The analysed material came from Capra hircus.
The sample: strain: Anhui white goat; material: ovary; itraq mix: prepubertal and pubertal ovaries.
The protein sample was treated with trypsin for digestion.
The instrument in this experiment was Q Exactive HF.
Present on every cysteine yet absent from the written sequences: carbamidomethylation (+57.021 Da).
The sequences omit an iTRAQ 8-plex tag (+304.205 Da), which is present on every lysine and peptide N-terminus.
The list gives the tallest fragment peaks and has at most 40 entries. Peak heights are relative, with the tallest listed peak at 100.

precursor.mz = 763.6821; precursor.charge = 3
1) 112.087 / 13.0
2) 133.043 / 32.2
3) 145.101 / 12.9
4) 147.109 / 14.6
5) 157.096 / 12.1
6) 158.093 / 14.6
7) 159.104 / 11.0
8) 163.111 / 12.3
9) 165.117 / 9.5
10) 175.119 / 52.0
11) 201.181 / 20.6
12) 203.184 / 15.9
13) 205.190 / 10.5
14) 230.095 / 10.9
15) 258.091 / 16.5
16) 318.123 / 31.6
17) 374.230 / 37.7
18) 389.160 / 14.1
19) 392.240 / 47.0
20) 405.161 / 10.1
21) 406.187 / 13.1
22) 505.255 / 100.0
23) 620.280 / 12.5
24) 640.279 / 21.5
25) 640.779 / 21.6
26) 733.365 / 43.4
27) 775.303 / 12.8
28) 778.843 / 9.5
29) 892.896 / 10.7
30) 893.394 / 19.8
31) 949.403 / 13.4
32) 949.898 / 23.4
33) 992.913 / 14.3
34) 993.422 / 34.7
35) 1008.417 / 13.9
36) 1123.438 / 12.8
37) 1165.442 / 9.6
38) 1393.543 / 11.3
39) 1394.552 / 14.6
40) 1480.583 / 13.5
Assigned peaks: y1 at 175.119 | y3 at 406.187 | y4 at 505.255 | y5 at 620.280 | y6 at 733.365 | y8 at 1008.417 | y9 at 1123.438 | y10(2+) at 640.279 | y15(2+) at 949.403 | b1 at 392.240 | b10(2+) at 778.843 | b12(2+) at 892.896 | y1-NH3 at 158.093 | y2-NH3 at 318.123 | y3-NH3 at 389.160 | int PC-CO at 230.095 | int PC at 258.091 | int PCF at 405.161 | imm R-NH3 at 112.087 | imm C(cam) at 133.043 | y10(2+) iso1 at 640.779 | b12(2+) iso1 at 893.394 | y15(2+) iso1 at 949.898
Hits:
  SPCFVDRDCDLDVACR [0.99]
Chemical formula: C86[13C]7H149N28[15N]O32S3; Calculated monoisotopic mass: 2288.0291 Da; Precursor mass error: -2.0 ppm; Matched intensity: 68%; Cleavages seen: 9 of 15; Precursor neutral mass: 2288.024 Da; Residues the ladder does not order: P2-D6, C9-D10, A14-C15